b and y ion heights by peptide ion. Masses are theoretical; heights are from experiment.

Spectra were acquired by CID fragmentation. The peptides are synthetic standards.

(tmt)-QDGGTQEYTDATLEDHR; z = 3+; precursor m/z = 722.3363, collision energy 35
```text
312.1779 : 0.51 y2
358.2288 : 0.14 b1
421.2118 : 0.18 y7²⁺
427.2048 : 0.16 y3
473.2557 : 0.47 b2
478.7253 : 0.08 y8²⁺
529.2491 : 0.12 y9²⁺
530.2772 : 0.22 b3
556.2474 : 0.47 y4
587.2986 : 0.31 b4
610.7808 : 0.20 y10²⁺
669.3315 : 0.96 y5
675.3021 : 0.16 y11²⁺
688.3463 : 0.55 b5
739.3313 : 0.27 y12²⁺
770.3792 : 0.49 y6
789.8552 : 0.04 y13²⁺
816.4049 : 0.31 b6
818.3659 : 0.16 y14²⁺
841.4163 : 0.45 y7
846.8766 : 0.27 y15²⁺
904.3901 : 0.06 y16²⁺
945.4475 : 1.00 b7
956.4432 : 0.39 y8
995.9450 : 0.20 b16²⁺
1057.4908 : 0.45 y9
1108.5109 : 0.16 b8
1209.5585 : 0.06 b9
1220.5542 : 0.14 y10
1324.5854 : 0.10 b10
1395.6226 : 0.04 b11
```

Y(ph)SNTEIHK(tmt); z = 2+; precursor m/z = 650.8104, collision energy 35
```text
331.0690 : 0.09 b2
376.2757 : 0.54 y1
378.2343 : 0.02 y4²⁺
428.7581 : 0.10 y5²⁺
445.1119 : 0.05 b3
463.1762 : 0.03 b7²⁺
485.7796 : 0.14 y6²⁺
513.3347 : 1.00 y2
529.2956 : 0.10 y7²⁺
546.1595 : 0.13 b4
626.4187 : 0.59 y3
675.2021 : 0.07 b5
755.4613 : 0.17 y4
788.2863 : 0.08 b6
856.5090 : 0.07 y5
925.3452 : 0.27 b7
970.5519 : 0.02 y6
```

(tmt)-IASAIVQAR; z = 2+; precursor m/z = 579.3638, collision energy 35
```text
175.1190 : 0.09 y1
246.1561 : 0.02 y2
343.2543 : 0.40 b1
374.2146 : 0.04 y3
414.2914 : 0.22 b2
473.2831 : 0.11 y4
501.3234 : 0.13 b3
572.3605 : 0.23 b4
586.3671 : 0.07 y5
657.4042 : 0.16 y6
685.4446 : 0.68 b5
744.4363 : 0.37 y7
784.5130 : 0.40 b6
815.4734 : 1.00 y8
912.5716 : 0.21 b7
983.6087 : 0.15 b8
```

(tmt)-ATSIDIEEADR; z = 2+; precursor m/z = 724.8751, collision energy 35
```text
290.1459 : 0.01 y2
301.2073 : 0.14 b1
361.1830 : 0.25 y3
402.2550 : 0.06 b2
489.2870 : 0.17 b3
490.2256 : 0.43 y4
574.7751 : 0.04 y10²⁺
602.3711 : 0.20 b4
619.2682 : 0.08 y5
717.3980 : 1.00 b5
732.3522 : 0.70 y6
830.4821 : 0.29 b6
847.3792 : 0.12 y7
959.5247 : 0.42 b7
960.4633 : 0.28 y8
1047.4952 : 0.12 y9
1088.5673 : 0.32 b8
1148.5430 : 0.25 y10
1159.6044 : 0.09 b9
1274.6313 : 0.54 b10
```

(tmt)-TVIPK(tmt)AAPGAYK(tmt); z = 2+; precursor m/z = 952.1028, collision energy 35
```text
331.2179 : 0.10 b1
376.2757 : 0.08 y1
430.2863 : 0.28 b2
534.8627 : 0.01 b6²⁺
539.3391 : 0.07 y2
543.3704 : 0.44 b3
570.3813 : 0.04 b7²⁺
610.3762 : 0.02 y3
667.3976 : 0.04 y4
680.9213 : 0.76 y9²⁺
682.9370 : 0.03 b10²⁺
737.4633 : 0.21 y10²⁺
764.4504 : 0.65 y5
786.9975 : 0.10 y11²⁺
835.4875 : 0.19 y6
906.5247 : 0.14 y7
997.6810 : 0.10 b5
1068.7181 : 0.15 b6
1139.7552 : 0.31 b7
1263.7825 : 0.03 y8
1293.8295 : 0.01 b9
1360.8353 : 1.00 y9
1364.8666 : 0.06 b10
1473.9193 : 0.14 y10
1527.9299 : 0.08 b11
1572.9878 : 0.03 y11
```

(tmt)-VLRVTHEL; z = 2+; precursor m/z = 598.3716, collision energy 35
```text
329.2386 : 0.09 b1
377.7140 : 0.04 y6²⁺
398.2034 : 0.09 y3
399.7736 : 0.04 b5²⁺
442.3227 : 0.04 b2
468.3030 : 0.43 b6²⁺
499.2511 : 0.04 y4
532.8243 : 1.00 b7²⁺
697.4922 : 0.04 b4
754.4206 : 0.09 y6
798.5399 : 0.09 b5
867.5047 : 0.19 y7
935.5988 : 0.09 b6
```

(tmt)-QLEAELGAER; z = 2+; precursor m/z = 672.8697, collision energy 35
```text
304.1616 : 0.02 y2
358.2288 : 0.45 b1
375.1987 : 0.02 y3
432.2201 : 0.10 y4
471.3128 : 0.22 b2
545.3042 : 0.84 y5
600.3555 : 0.63 b3
745.3839 : 0.53 y7
800.4351 : 1.00 b5
874.4265 : 0.32 y8
913.5192 : 0.30 b6
970.5406 : 0.22 b7
987.5106 : 0.66 y9
1041.5778 : 0.25 b8
1170.6204 : 0.44 b9
```

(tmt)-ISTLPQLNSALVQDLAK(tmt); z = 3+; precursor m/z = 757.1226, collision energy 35
```text
343.2543 : 0.21 b1
376.2757 : 1.00 y1
402.2448 : 0.04 y5²⁺
430.2863 : 0.06 b2
447.3128 : 0.73 y2
508.3211 : 0.06 y7²⁺
531.3340 : 0.06 b3
543.8397 : 0.06 y8²⁺
560.3969 : 0.21 y3
587.3557 : 0.06 y9²⁺
644.4180 : 0.54 b4
675.4238 : 0.38 y4
700.9192 : 0.08 y11²⁺
764.9484 : 0.02 y12²⁺
803.4824 : 0.37 y5
813.4749 : 0.13 y13²⁺
869.5294 : 0.12 b6
902.5508 : 0.19 y6
920.5407 : 0.04 y15²⁺
964.0567 : 0.10 y16²⁺
982.6135 : 0.08 b7
1015.6349 : 0.12 y7
1086.6720 : 0.04 y8
1096.6564 : 0.06 b8
1183.6884 : 0.04 b9
1254.7255 : 0.08 b10
1367.8096 : 0.10 b11
1466.8781 : 0.12 b12
```

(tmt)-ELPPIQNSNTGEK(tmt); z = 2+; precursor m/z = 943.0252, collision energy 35
```text
359.2128 : 0.38 b1
376.2757 : 0.10 y1
472.2969 : 0.51 b2
489.7563 : 0.03 y7²⁺
505.3183 : 0.02 y2
562.3398 : 0.07 y3
569.3496 : 0.06 b3
658.8540 : 0.04 y10²⁺
663.3875 : 0.07 y4
707.3804 : 1.00 y11²⁺
763.9224 : 0.14 y12²⁺
777.4304 : 0.05 y5
779.4865 : 0.09 b5
864.4624 : 0.16 y6
907.5450 : 0.09 b6
978.5054 : 0.15 y7
1021.5880 : 0.06 b7
1106.5640 : 0.13 y8
1108.6200 : 0.02 b8
1219.6479 : 0.03 y9
1222.6630 : 0.04 b9
1316.7008 : 0.17 y10
1323.7106 : 0.02 b10
1413.7535 : 0.96 y11
1509.7747 : 0.08 b12
1526.8376 : 0.11 y12
```

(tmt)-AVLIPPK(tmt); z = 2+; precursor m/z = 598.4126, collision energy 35
```text
301.2073 : 0.10 b1
376.2757 : 0.33 y1
400.2757 : 0.19 b2
473.3285 : 0.09 y2
513.3598 : 0.50 b3
570.3813 : 1.00 y3
626.4438 : 0.77 b4
683.4653 : 0.15 y4
723.4966 : 0.02 b5
796.5494 : 0.07 y5
820.5494 : 0.02 b6
895.6178 : 0.04 y6
```

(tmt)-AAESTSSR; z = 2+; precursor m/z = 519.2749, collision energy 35
```text
175.1190 : 0.31 y1
225.6190 : 0.03 y4²⁺
262.1510 : 0.05 y2
269.1350 : 0.02 y5²⁺
301.2073 : 0.14 b1
349.1830 : 0.04 y3
372.2444 : 0.18 b2
450.2307 : 0.06 y4
501.2870 : 1.00 b3
537.2627 : 0.55 y5
588.3190 : 0.14 b4
666.3053 : 0.12 y6
689.3668 : 0.24 b5
737.3424 : 0.22 y7
776.3987 : 0.40 b6
863.4308 : 0.35 b7
```

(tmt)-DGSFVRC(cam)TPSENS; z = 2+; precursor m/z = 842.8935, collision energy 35
```text
345.1971 : 0.35 b1
402.2186 : 0.03 b2
446.2479 : 0.06 b6²⁺
489.2506 : 0.06 b3
526.2632 : 0.04 b7²⁺
533.2202 : 0.14 y5
576.7871 : 0.07 b8²⁺
625.3135 : 0.03 b9²⁺
634.2679 : 0.05 y6
636.3190 : 0.15 b4
668.8295 : 0.12 b10²⁺
670.7986 : 0.02 y12²⁺
733.3508 : 0.76 b11²⁺
735.3875 : 0.18 b5
790.3723 : 1.00 b12²⁺
794.2985 : 0.02 y7
891.4886 : 0.07 b6
950.3996 : 0.11 y8
1049.4680 : 0.07 y9
1051.5193 : 0.03 b7
1152.5669 : 0.15 b8
1196.5365 : 0.06 y10
1283.5685 : 0.03 y11
1336.6517 : 0.02 b10
1340.5900 : 0.46 y12
1465.6943 : 0.04 b11
```

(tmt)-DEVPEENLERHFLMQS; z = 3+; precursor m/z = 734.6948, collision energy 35
```text
345.1971 : 0.05 b1
365.1489 : 0.07 y3
459.7343 : 0.08 y7²⁺
474.2397 : 0.05 b2
478.2330 : 0.02 y4
573.3082 : 0.14 b3
580.7977 : 0.02 y9²⁺
625.3014 : 0.02 y5
637.8192 : 0.05 y10²⁺
670.3609 : 0.08 b4
702.3405 : 0.25 y11²⁺
720.8621 : 0.44 b10²⁺
762.3604 : 0.05 y6
766.8618 : 0.03 y12²⁺
789.3915 : 0.53 b11²⁺
799.4035 : 0.15 b5
815.3881 : 0.07 y13²⁺
862.9257 : 0.64 b12²⁺
864.9223 : 0.05 y14²⁺
918.4614 : 0.05 y7
919.4677 : 1.00 b13²⁺
928.4461 : 0.12 b6
929.4436 : 0.08 y15²⁺
984.9880 : 0.98 b14²⁺
1042.4890 : 0.03 b7
1047.5040 : 0.03 y8
1049.0172 : 0.03 b15²⁺
1284.6157 : 0.05 b9
```

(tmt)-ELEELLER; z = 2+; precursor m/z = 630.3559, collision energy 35
```text
304.1616 : 0.03 y2
359.2128 : 0.32 b1
417.2456 : 0.06 y3
472.2969 : 0.17 b2
530.3297 : 0.76 y4
601.3395 : 0.59 b3
659.3723 : 0.45 y5
730.3821 : 1.00 b4
788.4149 : 0.16 y6
843.4661 : 0.75 b5
901.4989 : 0.38 y7
956.5502 : 0.54 b6
1085.5928 : 0.68 b7
```